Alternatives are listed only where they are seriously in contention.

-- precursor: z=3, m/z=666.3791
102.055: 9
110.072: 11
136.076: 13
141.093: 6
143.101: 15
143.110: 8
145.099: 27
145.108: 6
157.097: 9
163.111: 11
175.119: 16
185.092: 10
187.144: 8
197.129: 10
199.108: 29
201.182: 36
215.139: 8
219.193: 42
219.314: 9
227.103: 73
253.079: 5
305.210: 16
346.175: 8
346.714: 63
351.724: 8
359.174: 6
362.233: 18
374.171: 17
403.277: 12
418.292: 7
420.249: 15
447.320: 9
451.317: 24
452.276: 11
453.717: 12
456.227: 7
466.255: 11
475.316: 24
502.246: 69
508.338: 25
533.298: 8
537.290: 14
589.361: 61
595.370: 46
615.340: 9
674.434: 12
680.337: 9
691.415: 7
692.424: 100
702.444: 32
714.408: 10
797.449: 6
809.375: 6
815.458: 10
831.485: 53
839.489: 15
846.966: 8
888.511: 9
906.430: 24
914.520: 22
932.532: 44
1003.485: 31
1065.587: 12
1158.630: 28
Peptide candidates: {"[+304.2054]-GINIETPEFPSGK[+304.2054]": 0.99}
Formula: C76[13C]14H145N21[15N]2O27; Mass error: +3.2 ppm; Cleavages seen: 11 of 12; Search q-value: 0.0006
Identified fragments: 451.32 is y1; 508.34 is y2; 595.37 is y3; 692.42 is y4; 346.71 is y4^2; 839.49 is y5; 420.25 is y5^2; 1065.59 is y7; 533.30 is y7^2; 362.23 is b1; 475.32 is b2; 589.36 is b3; 702.44 is b4; 831.49 is b5; 932.53 is b6; 1158.63 is b8; 914.52 is b6-H2O; 447.32 is a2; 157.10 is internal PS-CO; 185.09 is internal PS; 199.11 is internal TP; 227.10 is internal PE; 374.17 is internal PEF; 102.06 is Imm-E; 305.21 is cleaved tag

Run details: The sample was sourced from Penaeus vannamei. Recorded for this sample: material: hepatopancreas; treatment: white spot syndrome virus infection; time: 12 h post infection. Proteins were digested with trypsin. Spectra were acquired on Q Exactive HF.